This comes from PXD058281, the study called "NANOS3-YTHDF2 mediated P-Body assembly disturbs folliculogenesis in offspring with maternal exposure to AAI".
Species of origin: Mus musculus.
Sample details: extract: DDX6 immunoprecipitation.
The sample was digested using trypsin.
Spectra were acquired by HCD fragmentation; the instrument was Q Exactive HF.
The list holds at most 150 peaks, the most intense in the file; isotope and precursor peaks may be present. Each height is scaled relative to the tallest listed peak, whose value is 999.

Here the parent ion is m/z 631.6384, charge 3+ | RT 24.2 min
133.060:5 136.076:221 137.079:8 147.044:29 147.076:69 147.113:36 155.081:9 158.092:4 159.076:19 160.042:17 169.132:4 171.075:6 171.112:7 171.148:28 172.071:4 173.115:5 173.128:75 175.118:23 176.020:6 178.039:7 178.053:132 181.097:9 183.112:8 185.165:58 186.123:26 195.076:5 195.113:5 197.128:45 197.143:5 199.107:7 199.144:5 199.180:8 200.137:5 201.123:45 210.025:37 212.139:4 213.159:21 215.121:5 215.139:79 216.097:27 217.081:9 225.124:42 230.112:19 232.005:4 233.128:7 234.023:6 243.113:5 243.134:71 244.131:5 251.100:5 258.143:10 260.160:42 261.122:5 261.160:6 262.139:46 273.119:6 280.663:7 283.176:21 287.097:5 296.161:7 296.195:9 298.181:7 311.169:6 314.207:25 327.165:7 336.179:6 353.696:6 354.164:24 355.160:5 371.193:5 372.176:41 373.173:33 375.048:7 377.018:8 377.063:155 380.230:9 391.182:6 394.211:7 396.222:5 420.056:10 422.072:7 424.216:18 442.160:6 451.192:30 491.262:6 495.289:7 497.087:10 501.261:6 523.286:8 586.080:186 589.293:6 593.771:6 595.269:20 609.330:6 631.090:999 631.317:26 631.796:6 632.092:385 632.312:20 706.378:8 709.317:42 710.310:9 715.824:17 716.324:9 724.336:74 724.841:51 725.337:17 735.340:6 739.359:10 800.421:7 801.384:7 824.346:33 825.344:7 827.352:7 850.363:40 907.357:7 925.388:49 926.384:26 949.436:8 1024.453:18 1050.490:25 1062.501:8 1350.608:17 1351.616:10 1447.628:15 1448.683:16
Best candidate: YPGKPPTQVTDNGFEDK
Confidence: confident, 99%
Modified residues: none | Calculated mass: 1891.8952 Da | Precursor mass error: -1.0 ppm | Intensity explained: 20% | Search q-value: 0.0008 | Protein: UDP-N-acetylglucosamine transferase subunit ALG13 (Alg13, Q9D8C3) | Residues: 313-329 | Organism: Mus musculus | Observed mass: 1891.893 Da | Order not shown by the fragments: Y1-P2, G3-K4, P6-Q8, G13-F14
Fragment assignments:
136.076 → Imm-Y
137.079 → Imm-Y isotope
147.113 → y1
233.128 → a2
243.113 → b2-H2O
244.131 → y2-H2O
261.122 → b2
262.139 → y2
283.176 → PGK internal
287.097 → DNG internal
296.161 → PPT internal
327.165 → PTQ internal
355.160 → y6^2+
373.173 → y3-H2O
380.230 → PGKP internal
391.182 → y3
424.216 → PPTQ internal
523.286 → PPTQV internal
595.269 → y5
709.317 → y6
715.824 → y13-NH3^2+
716.324 → y13-NH3^2+ isotope
724.336 → y13^2+
724.841 → y13^2+ isotope
725.337 → y13^2+ 2nd isotope
824.346 → y7
825.344 → y7 isotope
925.388 → y8
926.384 → y8 isotope
1024.453 → y9
1350.608 → y12
1351.616 → y12 isotope